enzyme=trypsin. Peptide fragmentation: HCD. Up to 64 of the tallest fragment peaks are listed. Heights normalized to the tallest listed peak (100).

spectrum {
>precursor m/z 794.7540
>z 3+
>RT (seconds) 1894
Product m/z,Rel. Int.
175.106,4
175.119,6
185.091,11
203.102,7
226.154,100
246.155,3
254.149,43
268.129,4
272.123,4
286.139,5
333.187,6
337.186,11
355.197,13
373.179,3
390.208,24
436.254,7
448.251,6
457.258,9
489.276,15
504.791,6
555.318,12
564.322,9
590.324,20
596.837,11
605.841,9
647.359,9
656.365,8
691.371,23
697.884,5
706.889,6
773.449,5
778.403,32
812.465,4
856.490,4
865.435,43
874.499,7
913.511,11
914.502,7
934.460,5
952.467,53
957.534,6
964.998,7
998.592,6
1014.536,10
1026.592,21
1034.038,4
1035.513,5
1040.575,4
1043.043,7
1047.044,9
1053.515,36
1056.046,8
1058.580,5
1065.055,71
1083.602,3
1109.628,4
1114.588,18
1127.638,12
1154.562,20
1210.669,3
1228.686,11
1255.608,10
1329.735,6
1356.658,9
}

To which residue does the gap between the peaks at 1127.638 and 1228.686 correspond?
The residue matching the gap of 101.048 is threonine (T), residue mass 101.048.

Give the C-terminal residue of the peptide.
Arginine (R)

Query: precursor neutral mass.
With 1.00728 as the proton mass, (m/z − 1.00728) × 3 = 2381.240 Da.

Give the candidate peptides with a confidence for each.
[Carbamidomethyl]-PVTVTRTTITTTTSSSTTVGSAR
Reliability: 0.85

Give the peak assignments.
- 226.154: a(2)
- 1065.055: y(21)^2
- 952.467: y(10)
- 865.435: y(9)
- 254.149: b(2)
- 1053.515: y(11)
- 778.403: y(8)
- 390.208: y(4)
- 691.371: y(7)
- 1026.592: b(9)
- 590.324: y(6)
- 1154.562: y(12)
- 1114.588: y(22)^2
- 489.276: y(5)
- 355.197: b(3)
- 555.318: b(5)
- 1127.638: b(10)
- 913.511: b(8)
- 337.186: b(3)-H2O
- 185.091: int. TT-H2O
- 1228.686: b(11)
- 1255.608: y(13)
- 1014.536: y(20)^2
- 564.322: b(10)^2
- 1356.658: y(14)
- 605.841: b(11)-H2O^2
- 457.258: b(8)^2
- 656.365: b(12)-H2O^2
- 1056.046: y(21)-H2O^2
- 436.254: b(4)-H2O
- 203.102: int. TT
- 964.998: y(19)^2
- 175.119: y(1)
- 706.889: b(13)-H2O^2
- 1329.735: b(12)
- 333.187: y(3)
- 504.791: b(9)-H2O^2
- 998.592: a(9)
- 448.251: b(8)-H2O^2
- 934.460: y(10)-H2O
- 1035.513: y(11)-H2O
- 175.106: int. TT-CO
- 812.465: b(7)
- 1109.628: b(10)-H2O
- 246.155: y(2)
- 373.179: y(4)-NH3
- 1210.669: b(11)-H2O

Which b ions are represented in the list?
b2, b3, b5, b7, b8, b9, b10, b11 and b12.

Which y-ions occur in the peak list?
y1, y2, y3, y4, y5, y6, y7, y8, y9, y10, y11, y12, y13, y14, y19, y20, y21 and y22.